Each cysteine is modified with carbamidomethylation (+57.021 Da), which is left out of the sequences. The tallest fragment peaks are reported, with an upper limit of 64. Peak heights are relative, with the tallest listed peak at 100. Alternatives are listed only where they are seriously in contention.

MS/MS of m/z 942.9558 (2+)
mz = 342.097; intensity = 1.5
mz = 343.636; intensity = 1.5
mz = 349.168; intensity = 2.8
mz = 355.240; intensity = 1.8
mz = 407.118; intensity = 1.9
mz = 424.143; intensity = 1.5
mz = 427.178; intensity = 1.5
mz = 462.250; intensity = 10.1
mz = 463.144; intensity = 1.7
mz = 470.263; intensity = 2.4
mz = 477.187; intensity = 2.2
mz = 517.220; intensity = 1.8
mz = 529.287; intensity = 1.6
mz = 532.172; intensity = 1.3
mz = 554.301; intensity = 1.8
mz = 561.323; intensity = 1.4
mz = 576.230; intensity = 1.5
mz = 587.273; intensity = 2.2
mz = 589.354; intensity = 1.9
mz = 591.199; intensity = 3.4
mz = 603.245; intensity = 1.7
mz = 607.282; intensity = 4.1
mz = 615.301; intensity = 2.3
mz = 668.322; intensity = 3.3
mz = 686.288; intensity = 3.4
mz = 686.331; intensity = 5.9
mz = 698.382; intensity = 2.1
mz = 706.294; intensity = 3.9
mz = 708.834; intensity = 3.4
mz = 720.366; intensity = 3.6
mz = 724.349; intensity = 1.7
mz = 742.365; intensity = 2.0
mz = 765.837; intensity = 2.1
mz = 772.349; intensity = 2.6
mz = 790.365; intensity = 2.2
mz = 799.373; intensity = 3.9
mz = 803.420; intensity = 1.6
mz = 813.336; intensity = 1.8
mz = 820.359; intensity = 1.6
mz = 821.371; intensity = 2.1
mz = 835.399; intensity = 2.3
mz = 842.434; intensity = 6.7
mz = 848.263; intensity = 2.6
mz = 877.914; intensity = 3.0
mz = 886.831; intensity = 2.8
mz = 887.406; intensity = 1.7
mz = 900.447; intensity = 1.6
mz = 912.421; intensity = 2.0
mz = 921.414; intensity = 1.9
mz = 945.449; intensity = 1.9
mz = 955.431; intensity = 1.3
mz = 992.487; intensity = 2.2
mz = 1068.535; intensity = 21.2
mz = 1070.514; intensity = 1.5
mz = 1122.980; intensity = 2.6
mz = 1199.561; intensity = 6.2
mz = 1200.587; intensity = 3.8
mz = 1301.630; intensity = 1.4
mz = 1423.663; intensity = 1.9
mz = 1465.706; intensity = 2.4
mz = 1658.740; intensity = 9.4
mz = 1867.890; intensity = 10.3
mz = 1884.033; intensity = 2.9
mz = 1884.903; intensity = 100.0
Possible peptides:
1. LIQDDTMPESGHVLDSK: 99%
Modified residues: none | Calculated mass: 1883.8935 Da | Mass error: +1.9 ppm | Share of listed intensity explained: 65% | Source protein: Periplakin (Ppl, G5E898) | Protein's organism: Mus musculus | Residues whose order the peaks leave open: D5-T6, P8-E9, S10-G11, D15-K17
Peak labels:
m/z 1884.903: prec
m/z 1068.535: y10
m/z 462.250: y4
m/z 1658.740: y15
m/z 842.434: y8
m/z 1199.561: y11
m/z 686.331: b6
m/z 607.282: internal-PESGHV
m/z 799.373: b7-H2O
m/z 668.322: b6-H2O
m/z 877.914: y16-NH3^2+
m/z 349.168: y3
m/z 470.263: b4
m/z 698.382: y6
m/z 821.371: y15-NH3^2+
m/z 765.837: y14^2+
m/z 1423.663: b13
m/z 355.240: b3
m/z 561.323: y5

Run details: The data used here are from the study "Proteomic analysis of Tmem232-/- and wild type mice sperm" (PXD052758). The sample originates from Mus musculus. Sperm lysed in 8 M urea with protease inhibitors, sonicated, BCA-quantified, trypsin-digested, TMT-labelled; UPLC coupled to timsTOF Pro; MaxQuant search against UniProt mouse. The sample: material: sperm from caudal epididymis; time: 8 weeks old; multiplexed genotypes: Tmem232 knockout and wild type. The digest was prepared with trypsin. Spectra from timsTOF Pro. Peaks come from MaxQuant's processed lists, in which most multiply charged fragments are given as 1+.